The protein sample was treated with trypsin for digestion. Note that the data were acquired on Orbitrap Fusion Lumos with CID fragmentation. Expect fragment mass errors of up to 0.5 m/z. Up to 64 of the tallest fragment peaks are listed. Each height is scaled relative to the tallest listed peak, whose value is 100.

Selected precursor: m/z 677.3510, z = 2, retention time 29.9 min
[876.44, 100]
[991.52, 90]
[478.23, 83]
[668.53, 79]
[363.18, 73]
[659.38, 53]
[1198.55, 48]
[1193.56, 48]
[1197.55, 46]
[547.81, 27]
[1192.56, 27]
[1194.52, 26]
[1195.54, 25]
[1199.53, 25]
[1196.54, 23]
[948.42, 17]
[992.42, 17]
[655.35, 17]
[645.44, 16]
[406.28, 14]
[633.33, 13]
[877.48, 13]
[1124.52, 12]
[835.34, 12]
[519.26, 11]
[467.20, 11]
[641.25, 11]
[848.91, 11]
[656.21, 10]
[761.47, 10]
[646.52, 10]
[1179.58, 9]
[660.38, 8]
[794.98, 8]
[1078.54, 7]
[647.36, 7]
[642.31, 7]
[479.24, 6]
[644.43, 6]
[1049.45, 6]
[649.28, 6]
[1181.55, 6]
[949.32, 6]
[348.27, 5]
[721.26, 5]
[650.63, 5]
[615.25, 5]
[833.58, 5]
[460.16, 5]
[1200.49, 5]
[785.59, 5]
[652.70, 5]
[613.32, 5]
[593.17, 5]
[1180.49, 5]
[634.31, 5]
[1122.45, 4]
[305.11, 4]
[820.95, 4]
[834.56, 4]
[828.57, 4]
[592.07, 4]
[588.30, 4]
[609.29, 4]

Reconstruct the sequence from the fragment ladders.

The uncharged mass of the precursor at m/z 677.3510 (2+) is 1352.687 Da.

y series, reading in from the C-terminus, initial value water plus a proton (19.018):
y? 363.18: +344.16 = an unresolved gap
y? 478.23: +115.05 = D
y? 593.17: +114.94 = D
y? 721.26: +128.09 = Q
y? 835.34: +114.08 = N
y? 948.42: +113.08 = L/I
Between the last y ion and the whole peptide (MH+): 405.27 = T with the terminal +304.21

We read the b series from the N-terminus, starting from a proton (1.007):
b1 406.28: +405.27 = T with the terminal +304.21
b2 519.26: +112.98 = L/I
b3 633.33: +114.07 = N
b4 761.47: +128.14 = Q
b5 876.44: +114.97 = D
b6 991.52: +115.08 = D
b7 1078.54: +87.02 = S
b8 1179.58: +101.04 = T
The gap from the last b ion to the whole peptide (MH+, less water) is 156.10, which corresponds to R

matched_peptide = [TMTpro]-TLNQDDSTR; calculated_mass = 1352.686 Da. The ladders do not distinguish L from I.

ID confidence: 99%
Fragment assignments: 876.44 = b5 | 991.52 = b6 | 478.23 = y4 | 668.53 = parent-H2O^2+ | 363.18 = y3 | 948.42 = y8 | 992.42 = b6 isotope | 406.28 = b1 | 633.33 = b3 | 877.48 = b5 isotope | 835.34 = y7 | 519.26 = b2 | 761.47 = b4 | 1179.58 = b8 | 1078.54 = b7 | 479.24 = y4 isotope | 949.32 = y8 isotope | 721.26 = y6 | 460.16 = y4-H2O | 593.17 = y5 | 1180.49 = b8 isotope | 634.31 = b3 isotope